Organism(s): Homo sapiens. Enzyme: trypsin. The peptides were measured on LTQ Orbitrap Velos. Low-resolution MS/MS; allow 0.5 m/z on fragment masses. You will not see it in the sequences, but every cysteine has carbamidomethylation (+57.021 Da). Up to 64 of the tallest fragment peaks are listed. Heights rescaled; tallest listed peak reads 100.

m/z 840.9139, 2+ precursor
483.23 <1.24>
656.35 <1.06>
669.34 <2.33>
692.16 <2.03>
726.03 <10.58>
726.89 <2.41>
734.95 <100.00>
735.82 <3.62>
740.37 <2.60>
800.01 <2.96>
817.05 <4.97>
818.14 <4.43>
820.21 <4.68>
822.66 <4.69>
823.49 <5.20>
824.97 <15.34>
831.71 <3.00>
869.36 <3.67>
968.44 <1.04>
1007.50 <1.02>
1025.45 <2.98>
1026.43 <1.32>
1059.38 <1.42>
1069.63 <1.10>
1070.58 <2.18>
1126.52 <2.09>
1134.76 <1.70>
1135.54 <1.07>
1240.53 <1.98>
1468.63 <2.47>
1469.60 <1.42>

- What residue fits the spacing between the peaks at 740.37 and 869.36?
  The observed gap, 128.99, agrees with the residue mass of glutamate (E), 129.04.

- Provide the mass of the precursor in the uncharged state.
  Neutral mass: 1679.813 Da; formula: (m/z − 1.00728) × 2.

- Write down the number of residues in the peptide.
  Residue count: 16.

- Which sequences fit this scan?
  1. VLPMNTGVEAGETACK(+4.03): 0.99

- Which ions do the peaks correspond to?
  y4: 483.23
b6: 656.35
y6: 669.34
y14-H2O++: 726.03
y14++: 734.95
y7: 740.37
y8: 869.36
y10-H2O: 1007.50
y10: 1025.45
y10 iso1: 1026.43
y11: 1126.52
y14: 1468.63
y14 iso1: 1469.60